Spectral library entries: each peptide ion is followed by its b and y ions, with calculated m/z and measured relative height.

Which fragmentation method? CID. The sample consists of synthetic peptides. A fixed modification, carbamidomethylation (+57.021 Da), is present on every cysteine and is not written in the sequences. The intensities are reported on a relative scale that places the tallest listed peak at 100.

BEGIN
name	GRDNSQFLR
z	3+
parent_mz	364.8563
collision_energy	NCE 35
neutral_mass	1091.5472
175.119,4 = y1
218.139,10 = y3++
265.620,17 = b5++
282.169,9 = y4++
288.203,22 = y2
325.685,8 = y5++
329.649,50 = b6++
403.183,12 = b7++
435.271,100 = y3
443.200,9 = b4
459.725,3 = b8++
530.232,8 = b5
563.330,10 = y4
658.290,4 = b6
END

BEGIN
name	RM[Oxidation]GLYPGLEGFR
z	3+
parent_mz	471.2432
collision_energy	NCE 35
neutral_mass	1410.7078
175.119,1 = y1
254.629,1 = y4++
311.171,6 = y5++
319.160,6 = b5++
322.187,6 = y2
367.686,9 = b6++
379.209,31 = y3
388.208,100 = y7++
396.197,9 = b7++
452.739,39 = b8++
474.249,4 = b4
508.251,28 = y4
517.260,30 = b9++
545.771,13 = b10++
619.305,8 = b11++
621.336,6 = y5
637.313,61 = b5
678.357,9 = y6
734.365,2 = b6
775.410,12 = y7
791.387,5 = b7
END

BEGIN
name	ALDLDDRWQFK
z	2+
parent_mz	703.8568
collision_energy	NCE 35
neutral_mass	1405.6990
294.181,22 = y2
300.155,23 = b3
382.714,6 = y5++
400.201,2 = b7++
413.239,5 = b4
422.240,3 = y3
440.227,37 = y6++
493.241,2 = b8++
497.741,3 = y7++
528.266,11 = b5
554.283,100 = y8++
557.270,6 = b9++
608.319,16 = y4
611.796,63 = y9++
630.804,7 = b10++
643.293,15 = b6
668.338,14 = y10++
764.420,66 = y5
799.394,16 = b7
879.447,43 = y6
985.474,18 = b8
994.474,27 = y7
1107.558,9 = y8
1113.532,61 = b9
1222.585,15 = y9
1260.601,41 = b10
END